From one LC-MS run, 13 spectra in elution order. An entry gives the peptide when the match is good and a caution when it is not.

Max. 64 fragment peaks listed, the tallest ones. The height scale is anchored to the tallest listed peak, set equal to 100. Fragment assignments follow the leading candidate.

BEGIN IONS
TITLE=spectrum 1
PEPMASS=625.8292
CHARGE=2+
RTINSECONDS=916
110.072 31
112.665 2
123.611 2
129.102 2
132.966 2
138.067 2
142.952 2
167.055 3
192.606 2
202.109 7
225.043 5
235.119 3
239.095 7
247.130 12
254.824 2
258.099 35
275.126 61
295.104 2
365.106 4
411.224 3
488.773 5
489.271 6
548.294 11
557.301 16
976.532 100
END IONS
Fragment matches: y9 at 976.532, y9++ at 488.773, y10++ +H at 557.301, b2 +HH at 275.126, y1-H2O at 129.102, y10-H2O++ at 548.294, a2 at 247.130, int. HP at 235.119, H immonium at 110.072, y9++ isotope at 489.271
Suggested sequence: HHPEHGVGRPK - about even, 60%

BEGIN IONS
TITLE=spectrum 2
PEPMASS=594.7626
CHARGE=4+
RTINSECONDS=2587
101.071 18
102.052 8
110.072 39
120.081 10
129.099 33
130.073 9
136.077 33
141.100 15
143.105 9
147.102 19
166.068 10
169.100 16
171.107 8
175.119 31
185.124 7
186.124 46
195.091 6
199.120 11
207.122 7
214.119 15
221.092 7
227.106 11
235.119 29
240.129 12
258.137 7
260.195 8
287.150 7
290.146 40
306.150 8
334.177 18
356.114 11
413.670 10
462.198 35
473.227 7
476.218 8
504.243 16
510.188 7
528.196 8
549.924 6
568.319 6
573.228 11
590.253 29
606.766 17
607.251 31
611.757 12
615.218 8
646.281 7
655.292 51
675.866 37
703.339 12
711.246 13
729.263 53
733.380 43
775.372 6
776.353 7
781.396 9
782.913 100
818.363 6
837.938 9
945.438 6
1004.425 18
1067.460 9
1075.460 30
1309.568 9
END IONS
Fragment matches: y1 +R at 175.119, y2 +D at 290.146, y4 +GD at 462.198, y5 +Q at 590.253, y6 +I at 703.339, y7 +D at 818.363, y9 +AD at 1004.425, y10 +A at 1075.460, y11++ +H at 606.766, y12 +P at 1309.568, y12++ at 655.292, y16+++ at 549.924, b6 at 615.218, b7 +N at 729.263, b11 at 1067.460, y5-NH3 at 573.228, y12-H2O++ at 646.281, b7-H2O at 711.246, int. PHAADD at 607.251, Q immonium at 101.071, H immonium at 110.072
Suggested sequence: MSHGDSNPAAVPHAADDIQGDDR - almost certain, 99%
Monoisotopic mass: 2375.0196 Da
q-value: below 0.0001

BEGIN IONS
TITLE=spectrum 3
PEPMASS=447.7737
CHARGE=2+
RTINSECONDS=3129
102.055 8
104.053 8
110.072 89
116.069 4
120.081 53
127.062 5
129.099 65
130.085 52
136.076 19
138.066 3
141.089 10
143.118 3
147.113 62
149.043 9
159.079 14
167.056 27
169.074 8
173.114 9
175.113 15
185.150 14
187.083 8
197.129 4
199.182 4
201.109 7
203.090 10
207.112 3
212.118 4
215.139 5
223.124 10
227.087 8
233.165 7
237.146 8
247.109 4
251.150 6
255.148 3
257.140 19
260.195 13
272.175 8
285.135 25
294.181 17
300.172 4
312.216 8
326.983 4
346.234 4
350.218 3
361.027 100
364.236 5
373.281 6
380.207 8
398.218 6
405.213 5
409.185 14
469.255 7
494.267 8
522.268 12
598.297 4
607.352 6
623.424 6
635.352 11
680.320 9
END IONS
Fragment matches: y1 +K at 147.113, y2 +L at 260.195, y3 +L at 373.281, y5 +HI at 623.424, y5++ at 312.216, b4 at 409.185, b5 +I at 522.268, b6 +L at 635.352, y1-NH3 at 130.085, int. VHI at 350.218, int. HIL at 364.236, H immonium at 110.072
Suggested sequence: GDVHILLK - almost certain, 98%
Monoisotopic mass: 893.5335 Da
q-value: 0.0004

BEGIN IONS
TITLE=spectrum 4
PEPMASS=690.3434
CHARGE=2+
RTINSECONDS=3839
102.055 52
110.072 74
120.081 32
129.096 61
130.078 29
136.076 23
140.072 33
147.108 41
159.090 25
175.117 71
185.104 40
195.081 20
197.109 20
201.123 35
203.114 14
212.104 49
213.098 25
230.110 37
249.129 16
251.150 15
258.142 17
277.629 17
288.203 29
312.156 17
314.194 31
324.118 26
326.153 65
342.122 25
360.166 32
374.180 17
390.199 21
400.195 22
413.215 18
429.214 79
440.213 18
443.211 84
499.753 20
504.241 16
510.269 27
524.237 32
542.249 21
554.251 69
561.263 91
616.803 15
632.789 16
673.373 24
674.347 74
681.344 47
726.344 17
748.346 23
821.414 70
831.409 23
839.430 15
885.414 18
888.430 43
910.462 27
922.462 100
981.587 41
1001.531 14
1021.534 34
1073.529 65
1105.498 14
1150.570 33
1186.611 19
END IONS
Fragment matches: y3 +NEK at 390.199, y4 +N at 504.241, y5 +G at 561.263, y6 +L at 674.347, y7 +F at 821.414, y8 +T at 922.462, y9 +V at 1021.534, y10 +E at 1150.570, b2 +QT at 230.110, y2-H2O at 258.142, b2-H2O at 212.104, b4-H2O at 440.213, b5-NH3 at 542.249, precursor-H2O++ at 681.344, E immonium at 102.055, F immonium at 120.081
Suggested sequence: QTEVTFLGNNEK - almost certain, 99%
Monoisotopic mass: 1378.6729 Da
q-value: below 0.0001
Another precursor seems to contribute: RHEMPPHIYAITDTAYR [z=3] - y1 at 175.117, y4 at 510.269, b4 at 554.251, y6 at 726.344, y7 at 839.430, b7 at 885.414, y8 at 910.462, y9 at 1073.529, y10 at 1186.611

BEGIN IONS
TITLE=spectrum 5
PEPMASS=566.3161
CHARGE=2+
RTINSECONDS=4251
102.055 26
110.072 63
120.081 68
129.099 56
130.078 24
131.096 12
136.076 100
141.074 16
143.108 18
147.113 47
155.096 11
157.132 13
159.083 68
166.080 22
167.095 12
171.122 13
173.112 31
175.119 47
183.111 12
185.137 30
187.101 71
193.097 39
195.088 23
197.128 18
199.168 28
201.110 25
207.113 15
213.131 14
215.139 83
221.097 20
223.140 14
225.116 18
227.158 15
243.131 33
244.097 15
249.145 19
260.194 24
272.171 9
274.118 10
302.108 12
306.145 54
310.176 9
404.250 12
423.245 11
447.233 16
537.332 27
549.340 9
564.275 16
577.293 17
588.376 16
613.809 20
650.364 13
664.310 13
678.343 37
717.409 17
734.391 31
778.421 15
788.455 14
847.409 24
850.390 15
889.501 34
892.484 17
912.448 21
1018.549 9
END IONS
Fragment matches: y1 +K at 147.113, y2 +I at 260.194, y4 +SG at 404.250, y6 +AL at 588.376, y7 +E at 717.409, y8 +A at 788.455, y9 +T at 889.501, y10 +E at 1018.549, b2 +LE at 243.131, a2 at 215.139, E immonium at 102.055
Suggested sequence: LETAEALSGIK - almost certain, 99%
Monoisotopic mass: 1130.6183 Da
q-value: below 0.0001

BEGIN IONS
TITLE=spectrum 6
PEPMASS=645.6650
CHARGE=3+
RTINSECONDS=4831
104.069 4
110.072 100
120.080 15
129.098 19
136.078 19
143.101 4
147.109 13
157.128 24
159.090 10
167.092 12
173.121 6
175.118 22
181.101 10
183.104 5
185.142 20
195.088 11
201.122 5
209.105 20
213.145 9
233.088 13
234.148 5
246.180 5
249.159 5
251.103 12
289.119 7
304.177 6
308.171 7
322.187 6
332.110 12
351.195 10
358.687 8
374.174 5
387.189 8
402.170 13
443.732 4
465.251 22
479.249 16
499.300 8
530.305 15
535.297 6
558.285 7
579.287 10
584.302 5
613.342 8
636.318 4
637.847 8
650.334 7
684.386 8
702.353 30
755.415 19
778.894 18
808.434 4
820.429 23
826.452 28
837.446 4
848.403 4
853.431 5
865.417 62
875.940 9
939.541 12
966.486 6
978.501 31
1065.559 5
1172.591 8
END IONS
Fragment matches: y1 +R at 175.118, y4 +NLQ at 530.305, y6 +GD at 702.353, y7 +Y at 865.417, y8 +L at 978.501, y9++ +H at 558.285, y10 +G at 1172.591, y14++ at 778.894, y16++ +GH at 875.940, b6 at 535.297, b7 +D at 650.334, b9 +LG at 820.429, b10++ +H at 479.249, y7-NH3 at 848.403, b4-H2O++ at 181.101, int. GH-CO at 167.092, int. GH at 195.088, int. LGH at 308.171, H immonium at 110.072, Y immonium at 136.078
Suggested sequence: ALGHGVDLGHLYGDNLQR - almost certain, 99%
Monoisotopic mass: 1933.9759 Da
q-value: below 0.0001

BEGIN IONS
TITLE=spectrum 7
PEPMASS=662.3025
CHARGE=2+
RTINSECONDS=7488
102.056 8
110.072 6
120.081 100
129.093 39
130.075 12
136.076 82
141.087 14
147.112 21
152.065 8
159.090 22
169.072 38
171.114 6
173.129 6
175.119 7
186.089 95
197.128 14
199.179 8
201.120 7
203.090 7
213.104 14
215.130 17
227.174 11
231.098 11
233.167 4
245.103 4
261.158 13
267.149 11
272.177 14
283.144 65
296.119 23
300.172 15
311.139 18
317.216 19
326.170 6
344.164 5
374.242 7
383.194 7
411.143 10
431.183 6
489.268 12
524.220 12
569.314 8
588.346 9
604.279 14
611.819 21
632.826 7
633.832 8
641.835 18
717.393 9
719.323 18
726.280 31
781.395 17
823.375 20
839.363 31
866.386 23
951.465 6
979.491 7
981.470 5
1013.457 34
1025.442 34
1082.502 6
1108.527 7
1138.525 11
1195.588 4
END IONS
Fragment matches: y1 +K at 147.112, y4 +LDC[Methylthio] at 524.220, y6 +SD at 726.280, y7 +L at 839.363, y8 +W at 1025.442, y9 +I at 1138.525, b2 +GQ at 186.089, W immonium at 159.090
Suggested sequence: GQIWLSDLDC[Methylthio]K - highly likely, 90%
Monoisotopic mass: 1322.5999 Da
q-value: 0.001

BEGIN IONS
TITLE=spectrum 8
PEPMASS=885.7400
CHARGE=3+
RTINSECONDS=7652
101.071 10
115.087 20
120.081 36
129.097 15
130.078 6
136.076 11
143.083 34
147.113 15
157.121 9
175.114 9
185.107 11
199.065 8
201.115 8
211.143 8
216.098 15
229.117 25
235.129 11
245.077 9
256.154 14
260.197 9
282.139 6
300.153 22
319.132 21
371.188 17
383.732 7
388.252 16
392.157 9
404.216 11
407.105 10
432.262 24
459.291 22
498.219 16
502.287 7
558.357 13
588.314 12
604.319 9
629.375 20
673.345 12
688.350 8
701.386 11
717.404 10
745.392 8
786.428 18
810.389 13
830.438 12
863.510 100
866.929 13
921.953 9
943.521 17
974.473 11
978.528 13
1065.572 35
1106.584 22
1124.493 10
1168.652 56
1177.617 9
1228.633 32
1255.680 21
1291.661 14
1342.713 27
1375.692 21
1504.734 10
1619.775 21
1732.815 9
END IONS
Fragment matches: y1 +K at 147.113, y2 +L at 260.197, y4 +GA at 388.252, y5 +A at 459.291, y6 +V at 558.357, y8++ +HA at 383.732, y9 +P at 863.510, y9++ at 432.262, y10 +D at 978.528, y11 +S at 1065.572, y12 +Y at 1228.633, y13 +F at 1375.692, y13++ at 688.350, y14 +E at 1504.734, y15 +D at 1619.775, y15++ at 810.389, y16++ +L at 866.929, y18++ +SQ at 974.473, b2 +AA at 143.083, b4 +LD at 371.188, y17-H2O++ at 921.953, a2 at 115.087, int. SQ at 216.098, int. LD at 229.117, int. DE at 245.077, int. ALD at 300.153, Q immonium at 101.071, F immonium at 120.081, Y immonium at 136.076
Suggested sequence: AALDC[Methylthio]STSQLDEFYSDPHAVAGALK - almost certain, 99%
Monoisotopic mass: 2654.1993 Da
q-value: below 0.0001
Another precursor seems to contribute: DSFQNAYLELGGLGER [z=2] - y8 at 830.438, y9 at 943.521, y10 at 1106.584, y11 at 1177.617, y12 at 1291.661

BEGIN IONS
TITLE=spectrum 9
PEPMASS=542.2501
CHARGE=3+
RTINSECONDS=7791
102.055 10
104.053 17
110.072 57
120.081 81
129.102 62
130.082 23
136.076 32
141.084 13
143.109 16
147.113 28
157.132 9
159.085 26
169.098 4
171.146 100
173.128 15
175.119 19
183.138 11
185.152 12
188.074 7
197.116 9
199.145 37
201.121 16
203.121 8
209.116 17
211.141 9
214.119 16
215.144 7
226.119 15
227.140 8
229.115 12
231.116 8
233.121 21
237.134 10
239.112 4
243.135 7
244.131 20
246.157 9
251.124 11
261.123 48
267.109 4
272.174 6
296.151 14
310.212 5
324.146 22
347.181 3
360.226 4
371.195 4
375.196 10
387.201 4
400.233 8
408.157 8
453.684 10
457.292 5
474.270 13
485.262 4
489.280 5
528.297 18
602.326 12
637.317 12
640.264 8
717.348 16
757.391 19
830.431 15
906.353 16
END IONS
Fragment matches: y1 +K at 147.113, y3 +VN at 360.226, y5 +C[Methylthio]M at 640.264, y7 +HE at 906.353, y7++ at 453.684, b2 +VV at 199.145, y1-H2O at 129.102, y2-NH3 at 244.131, a2 at 171.146, int. MEF at 408.157, E immonium at 102.055, M immonium at 104.053, H immonium at 110.072, F immonium at 120.081
Suggested sequence: VVMEFLHEC[Methylthio]MVNK - highly likely, 90%
Monoisotopic mass: 1623.7281 Da
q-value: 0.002

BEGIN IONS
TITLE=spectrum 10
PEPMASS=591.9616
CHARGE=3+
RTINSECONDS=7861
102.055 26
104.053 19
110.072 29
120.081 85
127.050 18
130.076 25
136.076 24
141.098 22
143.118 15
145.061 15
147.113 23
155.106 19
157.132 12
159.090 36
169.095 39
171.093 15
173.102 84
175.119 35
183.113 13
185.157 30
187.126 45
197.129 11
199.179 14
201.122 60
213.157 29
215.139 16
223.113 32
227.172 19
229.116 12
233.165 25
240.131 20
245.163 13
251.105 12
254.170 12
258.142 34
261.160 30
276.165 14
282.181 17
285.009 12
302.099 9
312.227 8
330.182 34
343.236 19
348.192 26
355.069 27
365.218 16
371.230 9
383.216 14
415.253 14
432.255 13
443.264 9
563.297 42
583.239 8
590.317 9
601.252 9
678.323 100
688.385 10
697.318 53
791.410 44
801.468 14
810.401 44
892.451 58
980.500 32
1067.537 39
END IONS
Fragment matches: y1 +R at 175.119, y4 +SGL at 432.255, y5 +M at 563.297, y6 +D at 678.323, y7 +I at 791.410, y8 +T at 892.451, b3 +GDE at 302.099, b6 +EGI at 601.252, b6-H2O at 583.239, a2 at 145.061, int. IPA at 282.181, E immonium at 102.055, M immonium at 104.053
Suggested sequence: GDEEGIPAITIDMSGLR - almost certain, 99%
Monoisotopic mass: 1772.8615 Da
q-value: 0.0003
Another precursor seems to contribute: ISGLIYEETR [z=2] - b2 at 201.122, y2 at 276.165, b4 at 371.230, y5 at 697.318, y6 at 810.401, y8 at 980.500, y9 at 1067.537

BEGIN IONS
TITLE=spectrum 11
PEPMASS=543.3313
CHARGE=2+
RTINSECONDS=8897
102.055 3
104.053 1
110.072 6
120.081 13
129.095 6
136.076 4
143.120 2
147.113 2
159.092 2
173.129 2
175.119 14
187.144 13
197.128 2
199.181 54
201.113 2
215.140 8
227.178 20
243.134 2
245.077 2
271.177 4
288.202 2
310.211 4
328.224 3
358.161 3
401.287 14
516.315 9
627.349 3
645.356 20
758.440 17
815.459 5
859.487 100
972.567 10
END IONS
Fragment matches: y1 +R at 175.119, y2 +L at 288.202, y3 +L at 401.287, y4 +D at 516.315, y5 +E at 645.356, y6 +L at 758.440, y7 +T at 859.487, y8 +I at 972.567, b2 +II at 227.178, b3 +T at 328.224, y2-NH3 at 271.177, y5-H2O at 627.349, b3-H2O at 310.211, a2 at 199.181, int. IT-CO at 187.144, int. IT-H2O at 197.128, int. IT at 215.140, int. LE at 243.134, int. ED at 245.077, int. LED at 358.161, E immonium at 102.055
Suggested sequence: IITLEDLLR - almost certain, 99%
Monoisotopic mass: 1084.6492 Da
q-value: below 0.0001

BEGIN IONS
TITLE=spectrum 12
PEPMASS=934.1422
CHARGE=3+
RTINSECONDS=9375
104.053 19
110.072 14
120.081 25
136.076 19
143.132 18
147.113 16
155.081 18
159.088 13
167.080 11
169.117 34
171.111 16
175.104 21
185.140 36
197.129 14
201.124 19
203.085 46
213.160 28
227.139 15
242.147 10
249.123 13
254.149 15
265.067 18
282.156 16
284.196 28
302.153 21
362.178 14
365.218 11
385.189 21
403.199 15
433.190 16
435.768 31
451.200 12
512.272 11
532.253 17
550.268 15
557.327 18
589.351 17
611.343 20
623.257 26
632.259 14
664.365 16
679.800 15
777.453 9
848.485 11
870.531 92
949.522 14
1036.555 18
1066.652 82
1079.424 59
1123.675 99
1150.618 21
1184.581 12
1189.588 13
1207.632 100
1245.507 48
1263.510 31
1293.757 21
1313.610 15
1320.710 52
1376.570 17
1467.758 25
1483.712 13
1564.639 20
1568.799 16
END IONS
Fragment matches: y1 +K at 147.113, y5 at 589.351, y8 +PAI at 870.531, y8++ at 435.768, y10 +PV at 1066.652, y11 +G at 1123.675, y13 +GI at 1293.757, b2 +IV at 213.160, b3 +A at 284.196, b10 at 1079.424, b12 +PS at 1263.510, b12++ at 632.259, b13 +I at 1376.570, b15 +MG at 1564.639, b12-H2O at 1245.507, b12-H2O++ at 623.257, b13-H2O++ at 679.800, int. GP at 155.081, int. VA at 171.111, int. PV at 197.129, int. SI at 201.124, int. GPV at 254.149, int. IMG at 302.153, int. PVPA at 365.218, int. PAITE at 512.272, int. PAITEV at 611.343, M immonium at 104.053, H immonium at 110.072, Y immonium at 136.076
Suggested sequence: IVAYHSSGC[Methylthio]DPSIMGIGPVPAITEVLK - highly likely, 90%
Monoisotopic mass: 2799.4009 Da
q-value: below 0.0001

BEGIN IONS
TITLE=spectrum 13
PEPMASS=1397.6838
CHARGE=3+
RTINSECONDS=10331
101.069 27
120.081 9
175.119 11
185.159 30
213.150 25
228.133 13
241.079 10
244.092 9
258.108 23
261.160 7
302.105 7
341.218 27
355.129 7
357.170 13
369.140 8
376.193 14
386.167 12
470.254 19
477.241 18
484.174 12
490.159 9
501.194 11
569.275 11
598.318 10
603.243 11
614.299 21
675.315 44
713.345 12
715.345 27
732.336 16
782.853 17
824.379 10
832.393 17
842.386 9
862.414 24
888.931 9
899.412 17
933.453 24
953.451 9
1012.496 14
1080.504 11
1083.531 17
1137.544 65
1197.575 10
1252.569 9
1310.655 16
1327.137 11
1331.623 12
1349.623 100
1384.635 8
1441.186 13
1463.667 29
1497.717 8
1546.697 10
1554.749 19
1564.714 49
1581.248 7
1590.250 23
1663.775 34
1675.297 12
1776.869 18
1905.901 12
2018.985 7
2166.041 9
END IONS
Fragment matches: y1 +R at 175.119, y3 +SN at 376.193, y4 +T at 477.241, y5 +H at 614.299, y6 +T at 715.345, y7 +F at 862.414, y8 +A at 933.453, y9 +F at 1080.504, y10 +G at 1137.544, y10++ at 569.275, y11 +D at 1252.569, y12 +P at 1349.623, y12++ at 675.315, y13 +N at 1463.667, y13++ at 732.336, y14 +T at 1564.714, y14++ at 782.853, y15 +V at 1663.775, y15++ at 832.393, y16 +I at 1776.869, y16++ at 888.931, y17 +E at 1905.901, y17++ at 953.451, y18 +L at 2018.985, y19 +F at 2166.041, y23++ at 1327.137, y24++ +D at 1384.635, y25++ +L at 1441.186, y26++ +I at 1497.717, y27++ +N at 1554.749, y28++ +A at 1590.250, b3 +IVQ at 341.218, b4 +E at 470.254, b5 +Q at 598.318, b6 +D at 713.345, b7 +E at 842.386, b8 +G at 899.412, b9 +L at 1012.496, b10 +A at 1083.531, b11 +N at 1197.575, b12 +I at 1310.655, y12-H2O at 1331.623, y14-H2O at 1546.697, y28-H2O++ at 1581.248, b7-H2O at 824.379, int. VQ at 228.133, int. QD at 244.092, int. QE at 258.108, int. IF at 261.160, int. QEQ at 386.167, int. DQMD at 490.159, int. QEQD at 501.194, F immonium at 120.081
Suggested sequence: IVQEQDEGLANILDQMDIFLEIVTNPDGFAFTHTSNR - almost certain, 99%
Monoisotopic mass: 4190.0266 Da
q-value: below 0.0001

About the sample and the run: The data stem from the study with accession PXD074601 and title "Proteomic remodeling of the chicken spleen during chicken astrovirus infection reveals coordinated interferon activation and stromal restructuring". The sample originates from Gallus gallus. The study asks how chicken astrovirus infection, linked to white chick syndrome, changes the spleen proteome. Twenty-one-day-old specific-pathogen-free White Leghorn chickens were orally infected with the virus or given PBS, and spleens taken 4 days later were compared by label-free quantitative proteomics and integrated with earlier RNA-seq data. Recorded for this sample: strain: specific-pathogen-free White Leghorn; material: spleen; time: 4 days post-infection. Digestion: trypsin. Tandem mass spectra were obtained on Q Exactive.